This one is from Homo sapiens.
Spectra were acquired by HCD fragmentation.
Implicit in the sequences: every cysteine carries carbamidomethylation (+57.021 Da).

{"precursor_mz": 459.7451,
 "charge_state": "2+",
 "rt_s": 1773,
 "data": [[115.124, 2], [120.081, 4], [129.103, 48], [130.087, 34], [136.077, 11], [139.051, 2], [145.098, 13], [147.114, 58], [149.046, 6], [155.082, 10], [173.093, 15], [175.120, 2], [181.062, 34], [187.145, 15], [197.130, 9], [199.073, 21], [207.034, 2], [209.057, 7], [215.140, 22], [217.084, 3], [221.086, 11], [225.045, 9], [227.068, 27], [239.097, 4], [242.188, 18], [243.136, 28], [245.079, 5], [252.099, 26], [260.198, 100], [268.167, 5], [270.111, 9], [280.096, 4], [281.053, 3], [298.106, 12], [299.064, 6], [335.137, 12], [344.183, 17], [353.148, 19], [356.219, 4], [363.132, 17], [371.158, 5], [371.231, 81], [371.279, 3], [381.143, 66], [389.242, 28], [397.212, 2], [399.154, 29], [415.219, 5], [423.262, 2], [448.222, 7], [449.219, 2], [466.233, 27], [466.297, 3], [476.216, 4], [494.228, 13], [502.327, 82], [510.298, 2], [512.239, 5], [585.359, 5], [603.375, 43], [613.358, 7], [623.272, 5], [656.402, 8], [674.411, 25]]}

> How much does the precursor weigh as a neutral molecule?
917.476 Da, calculated as (m/z − 1.00728) × 2.

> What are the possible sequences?
1) EDATLELK - 99%

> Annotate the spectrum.
y1-18 129.103
y1-17 130.087
int. AT-28 145.098
y1 147.114
int. AT-18 155.082
int. AT 173.093
int. TL-28 187.145
int. TL-18 197.130
int. TL 215.140
a2 217.084
b2-18 227.068
y2-18 242.188
int. LE 243.136
b2 245.079
y2 260.198
b3-18 298.106
int. TLE 344.183
int. LEL 356.219
y3-18 371.231
y3 389.242
b4-18 399.154
int. ATLE 415.219
y4 502.327
b5-18 512.239
y5-18 585.359
y5 603.375
y6-18 656.402
y6 674.411